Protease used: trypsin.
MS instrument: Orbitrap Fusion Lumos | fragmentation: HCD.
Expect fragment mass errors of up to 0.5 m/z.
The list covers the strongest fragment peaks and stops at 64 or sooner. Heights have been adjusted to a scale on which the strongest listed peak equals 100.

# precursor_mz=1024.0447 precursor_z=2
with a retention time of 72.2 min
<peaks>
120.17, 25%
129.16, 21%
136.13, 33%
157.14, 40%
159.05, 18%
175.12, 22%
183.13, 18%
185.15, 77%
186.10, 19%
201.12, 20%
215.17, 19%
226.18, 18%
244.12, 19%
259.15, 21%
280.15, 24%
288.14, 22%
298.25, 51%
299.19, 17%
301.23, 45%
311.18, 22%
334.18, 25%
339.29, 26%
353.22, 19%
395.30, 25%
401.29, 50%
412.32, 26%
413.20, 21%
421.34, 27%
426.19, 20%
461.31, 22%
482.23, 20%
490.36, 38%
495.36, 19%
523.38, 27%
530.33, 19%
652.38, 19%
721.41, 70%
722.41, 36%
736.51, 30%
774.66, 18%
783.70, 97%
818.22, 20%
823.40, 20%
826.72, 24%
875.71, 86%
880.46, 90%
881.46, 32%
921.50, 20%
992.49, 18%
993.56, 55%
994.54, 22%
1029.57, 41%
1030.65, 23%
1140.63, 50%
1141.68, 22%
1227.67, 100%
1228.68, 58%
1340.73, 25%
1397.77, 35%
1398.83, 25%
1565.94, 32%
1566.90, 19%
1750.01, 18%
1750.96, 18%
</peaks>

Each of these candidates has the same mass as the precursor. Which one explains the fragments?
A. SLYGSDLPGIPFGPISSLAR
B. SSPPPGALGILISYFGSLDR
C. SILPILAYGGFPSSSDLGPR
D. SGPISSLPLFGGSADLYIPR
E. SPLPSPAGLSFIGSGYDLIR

E, that is, SPLPSPAGLSFIGSGYDLIR.

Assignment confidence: 0.99
Interpreted peaks:
120.17	imm(F)
136.13	imm(Y)
157.14	a2+
175.12	y1+
185.15	b2+
280.15	b3-H2O+
288.14	y2+
298.25	b3+
395.30	b4+
401.29	y3+
482.23	b5+
736.51	y6+
774.66	y15-H2O++
783.70	y15++
823.40	y7+
875.71	y17++
880.46	y8+
881.46	y8+ iso1
993.56	y9+
994.54	y9+ iso1
1140.63	y10+
1141.68	y10+ iso1
1227.67	y11+
1228.68	y11+ iso1
1340.73	y12+
1397.77	y13+
1398.83	y13+ iso1
1565.94	y15+
1566.90	y15+ iso1
1750.01	y17+
1750.96	y17+ iso1